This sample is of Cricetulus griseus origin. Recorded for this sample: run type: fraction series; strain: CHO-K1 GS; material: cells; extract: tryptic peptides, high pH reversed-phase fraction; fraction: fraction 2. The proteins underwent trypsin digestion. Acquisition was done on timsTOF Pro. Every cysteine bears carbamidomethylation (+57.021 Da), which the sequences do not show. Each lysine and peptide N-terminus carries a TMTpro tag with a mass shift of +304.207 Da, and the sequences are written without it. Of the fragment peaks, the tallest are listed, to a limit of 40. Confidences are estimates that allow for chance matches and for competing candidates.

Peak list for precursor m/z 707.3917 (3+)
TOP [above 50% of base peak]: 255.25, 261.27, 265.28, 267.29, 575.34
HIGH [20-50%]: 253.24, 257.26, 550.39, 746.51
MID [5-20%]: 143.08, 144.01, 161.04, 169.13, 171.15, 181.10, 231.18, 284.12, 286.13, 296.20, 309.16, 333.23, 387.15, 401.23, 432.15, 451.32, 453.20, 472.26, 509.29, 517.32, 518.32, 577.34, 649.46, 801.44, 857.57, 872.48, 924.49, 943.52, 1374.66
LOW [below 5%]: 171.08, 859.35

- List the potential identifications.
  AAAGPEAAAACEPVVK
Assignment confidence: very high

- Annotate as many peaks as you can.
  575.34 [b4] | 550.39 [y2] | 746.51 [y4] | 872.48 [b7] | 451.32 [y1] | 518.32 [b3] | 509.29 [y6-H2O^2] | 649.46 [y3] | 943.52 [b8] | 801.44 [b6] | 1374.66 [b12] | 432.15 [AACE internal] | 296.20 [PVV internal]

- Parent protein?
  2',5'-phosphodiesterase 12 (Pde12, A0A8C2MTM5), residues 108 to 123.